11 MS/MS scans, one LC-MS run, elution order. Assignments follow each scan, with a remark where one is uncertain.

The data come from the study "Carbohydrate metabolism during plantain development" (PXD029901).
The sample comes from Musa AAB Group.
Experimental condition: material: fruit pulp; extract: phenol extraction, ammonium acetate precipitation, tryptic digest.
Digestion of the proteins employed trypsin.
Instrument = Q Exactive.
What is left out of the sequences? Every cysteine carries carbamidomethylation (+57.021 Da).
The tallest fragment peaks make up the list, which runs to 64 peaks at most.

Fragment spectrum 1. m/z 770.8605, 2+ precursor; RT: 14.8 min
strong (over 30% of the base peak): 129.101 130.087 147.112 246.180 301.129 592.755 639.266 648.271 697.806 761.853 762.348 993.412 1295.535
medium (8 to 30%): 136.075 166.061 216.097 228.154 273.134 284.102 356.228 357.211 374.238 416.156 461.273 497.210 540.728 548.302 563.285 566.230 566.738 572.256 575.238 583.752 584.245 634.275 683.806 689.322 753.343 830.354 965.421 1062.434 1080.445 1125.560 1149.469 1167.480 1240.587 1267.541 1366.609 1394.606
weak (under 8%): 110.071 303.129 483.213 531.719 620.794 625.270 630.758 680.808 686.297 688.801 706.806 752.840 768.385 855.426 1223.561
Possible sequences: unidentified

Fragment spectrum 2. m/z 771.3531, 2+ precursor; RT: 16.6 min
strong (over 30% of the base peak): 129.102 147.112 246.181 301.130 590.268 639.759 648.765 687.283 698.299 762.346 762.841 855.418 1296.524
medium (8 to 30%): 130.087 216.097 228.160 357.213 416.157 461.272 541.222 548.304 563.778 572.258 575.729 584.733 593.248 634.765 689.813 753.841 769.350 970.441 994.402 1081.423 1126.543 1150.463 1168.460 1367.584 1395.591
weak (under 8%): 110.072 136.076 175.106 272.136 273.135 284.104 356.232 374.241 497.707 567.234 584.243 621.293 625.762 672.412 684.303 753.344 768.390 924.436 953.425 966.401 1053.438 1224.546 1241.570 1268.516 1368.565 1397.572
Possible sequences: none found

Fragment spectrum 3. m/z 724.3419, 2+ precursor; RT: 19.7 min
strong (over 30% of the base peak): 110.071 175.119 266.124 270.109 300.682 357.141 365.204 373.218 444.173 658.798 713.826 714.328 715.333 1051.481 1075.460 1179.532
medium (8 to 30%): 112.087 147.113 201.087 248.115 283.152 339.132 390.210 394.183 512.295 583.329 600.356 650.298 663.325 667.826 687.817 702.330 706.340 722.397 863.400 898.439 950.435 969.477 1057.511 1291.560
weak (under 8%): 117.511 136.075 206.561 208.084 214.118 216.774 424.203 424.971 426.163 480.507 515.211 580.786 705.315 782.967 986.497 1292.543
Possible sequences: {"(ac)-ASSSSAGEEARPTR": "95%"}
Calculated mass: 1446.6699 Da
Precursor error: -0.4 ppm
Matched intensity: 39%
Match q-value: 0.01
Order taken from the database: A6-E9, A10-R11, P12-T13
Fragment annotation:
- y1 +R, 175.119
- y3 +PT, 373.218
- y5 +AR, 600.356
- y9, 986.497
- y11²⁺ +SS, 580.786
- y13²⁺ +SS, 667.826
- b2 +(ac)-AS, 201.087
- b11, 1075.460
- y4-NH3, 512.295
- y5-NH3, 583.329
- y8-NH3, 898.439
- y9-NH3, 969.477
- b3-H2O, 270.109
- b4-H2O, 357.141
- b5-H2O, 444.173
- b6-H2O, 515.211
- parent-H2O²⁺, 715.333
- R-NH3 immonium, 112.087

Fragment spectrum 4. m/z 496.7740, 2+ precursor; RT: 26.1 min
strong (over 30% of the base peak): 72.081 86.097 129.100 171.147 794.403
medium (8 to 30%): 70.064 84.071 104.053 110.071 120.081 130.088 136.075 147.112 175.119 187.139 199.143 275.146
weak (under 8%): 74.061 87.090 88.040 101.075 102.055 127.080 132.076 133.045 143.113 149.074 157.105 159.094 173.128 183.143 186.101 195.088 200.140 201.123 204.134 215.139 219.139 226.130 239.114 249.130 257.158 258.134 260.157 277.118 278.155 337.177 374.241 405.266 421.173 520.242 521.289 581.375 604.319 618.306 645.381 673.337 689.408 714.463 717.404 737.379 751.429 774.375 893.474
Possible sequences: {"VVGSEFVQK": "65%", "something else": "35%"}
Fragment annotation:
- y1 +K, 147.112
- y3 +VQ, 374.241
- y6 +SEF, 737.379
- y7 +G, 794.403
- y8 +V, 893.474
- b2 +VV, 199.143
- y1-H2O, 129.100
- y1-NH3, 130.088
- y2-H2O, 257.158
- a2, 171.147
- internal-EF, 277.118
- internal-GSEF, 421.173
- V immonium, 72.081
- E immonium, 102.055
- F immonium, 120.081

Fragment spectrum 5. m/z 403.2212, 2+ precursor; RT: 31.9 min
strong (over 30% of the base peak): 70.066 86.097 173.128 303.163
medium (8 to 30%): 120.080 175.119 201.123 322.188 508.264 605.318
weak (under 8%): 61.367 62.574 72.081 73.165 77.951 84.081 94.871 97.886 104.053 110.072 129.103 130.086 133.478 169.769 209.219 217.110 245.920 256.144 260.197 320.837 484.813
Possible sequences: not identified

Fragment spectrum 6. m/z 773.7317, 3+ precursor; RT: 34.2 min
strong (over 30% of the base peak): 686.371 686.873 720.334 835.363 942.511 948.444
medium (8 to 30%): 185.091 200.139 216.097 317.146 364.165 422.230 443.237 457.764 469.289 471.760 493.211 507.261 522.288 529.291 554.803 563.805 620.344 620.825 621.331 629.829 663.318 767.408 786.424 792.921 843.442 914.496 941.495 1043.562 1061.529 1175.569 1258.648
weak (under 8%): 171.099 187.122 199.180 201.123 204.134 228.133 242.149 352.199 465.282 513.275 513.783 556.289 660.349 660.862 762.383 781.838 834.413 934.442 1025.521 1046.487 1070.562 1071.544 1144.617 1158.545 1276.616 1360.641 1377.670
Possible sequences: {"AAGRLPGYGVTTNIINGGLECGK at M+1": "90%"}
Calculated mass: 2317.1849 Da
Matched intensity: 53%
Order taken from the database: A1-L5, P6-Y8, I15-N16, G18-L19, G22-K23
Fragment annotation:
- y2 +GK, 204.134
- y3 +C, 364.165
- y4 +E, 493.211
- y6 +GL, 663.318
- y7 +G, 720.334
- b5, 469.289
- b8 +PGY, 786.424
- b9 +G, 843.442
- b9²⁺, 422.230
- b10 +V, 942.511
- b10²⁺, 471.760
- b11 +T, 1043.562
- b11²⁺, 522.288
- b12 +T, 1144.617
- b13 +N, 1258.648
- b13²⁺, 629.829
- b14²⁺ +I, 686.371
- b11-H2O²⁺, 513.275
- b12-H2O²⁺, 563.805
- b13-H2O²⁺, 620.825
- parent-H2O³⁺, 767.408
- internal-NI-CO, 200.139
- internal-VT, 201.123
- internal-TN, 216.097
- internal-NI, 228.133
- internal-TTN, 317.146
- b13-H2O²⁺ isotope, 621.331
- b14²⁺ isotope, 686.873

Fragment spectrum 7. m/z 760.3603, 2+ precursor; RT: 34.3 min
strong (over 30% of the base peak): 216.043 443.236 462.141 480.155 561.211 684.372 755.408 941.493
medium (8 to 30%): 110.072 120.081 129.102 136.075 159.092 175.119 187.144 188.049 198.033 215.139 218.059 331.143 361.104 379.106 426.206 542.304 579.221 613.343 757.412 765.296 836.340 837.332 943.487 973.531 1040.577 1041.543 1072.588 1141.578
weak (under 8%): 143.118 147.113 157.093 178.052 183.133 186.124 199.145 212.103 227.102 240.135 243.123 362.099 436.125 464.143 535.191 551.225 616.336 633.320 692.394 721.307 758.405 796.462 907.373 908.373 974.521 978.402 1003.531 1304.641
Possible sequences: no confident match

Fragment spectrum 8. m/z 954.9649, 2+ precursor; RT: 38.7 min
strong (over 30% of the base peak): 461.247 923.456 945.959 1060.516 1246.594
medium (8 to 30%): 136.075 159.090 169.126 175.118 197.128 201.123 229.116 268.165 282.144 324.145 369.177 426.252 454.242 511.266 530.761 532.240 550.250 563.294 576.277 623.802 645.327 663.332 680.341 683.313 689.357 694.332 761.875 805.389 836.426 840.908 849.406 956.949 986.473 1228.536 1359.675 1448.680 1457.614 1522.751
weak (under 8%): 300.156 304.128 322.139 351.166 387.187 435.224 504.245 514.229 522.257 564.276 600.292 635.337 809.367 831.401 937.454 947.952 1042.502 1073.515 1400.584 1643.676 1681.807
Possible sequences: unidentified

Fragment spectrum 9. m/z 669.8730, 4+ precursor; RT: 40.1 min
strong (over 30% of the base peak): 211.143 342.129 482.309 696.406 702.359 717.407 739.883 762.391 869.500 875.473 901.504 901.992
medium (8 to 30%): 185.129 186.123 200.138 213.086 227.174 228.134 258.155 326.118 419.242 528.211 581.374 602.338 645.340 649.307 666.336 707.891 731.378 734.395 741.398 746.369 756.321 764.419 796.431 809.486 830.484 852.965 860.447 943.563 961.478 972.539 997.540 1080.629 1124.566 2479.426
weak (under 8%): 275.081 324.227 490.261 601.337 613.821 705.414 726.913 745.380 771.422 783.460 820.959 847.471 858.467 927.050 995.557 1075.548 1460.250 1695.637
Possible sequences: none found

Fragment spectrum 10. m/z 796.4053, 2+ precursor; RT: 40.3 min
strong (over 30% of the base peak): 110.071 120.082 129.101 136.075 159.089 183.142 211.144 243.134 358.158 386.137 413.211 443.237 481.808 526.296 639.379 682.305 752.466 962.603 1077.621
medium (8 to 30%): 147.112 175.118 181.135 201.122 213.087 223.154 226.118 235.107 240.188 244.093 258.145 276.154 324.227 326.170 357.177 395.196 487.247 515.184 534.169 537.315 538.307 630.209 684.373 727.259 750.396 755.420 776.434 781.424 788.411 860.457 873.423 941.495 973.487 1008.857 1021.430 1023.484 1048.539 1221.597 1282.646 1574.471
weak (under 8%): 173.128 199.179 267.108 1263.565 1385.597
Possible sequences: no reliable match

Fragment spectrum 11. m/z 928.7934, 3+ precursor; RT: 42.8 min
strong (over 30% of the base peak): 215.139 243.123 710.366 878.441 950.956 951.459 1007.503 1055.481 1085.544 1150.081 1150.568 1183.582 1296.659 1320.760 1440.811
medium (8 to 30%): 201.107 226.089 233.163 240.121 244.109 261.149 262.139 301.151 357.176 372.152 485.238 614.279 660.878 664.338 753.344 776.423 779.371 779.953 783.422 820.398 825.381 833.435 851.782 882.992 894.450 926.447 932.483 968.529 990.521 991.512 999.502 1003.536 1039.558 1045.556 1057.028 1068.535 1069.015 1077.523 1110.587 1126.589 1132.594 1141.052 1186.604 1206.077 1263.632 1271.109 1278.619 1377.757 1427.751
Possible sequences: not identified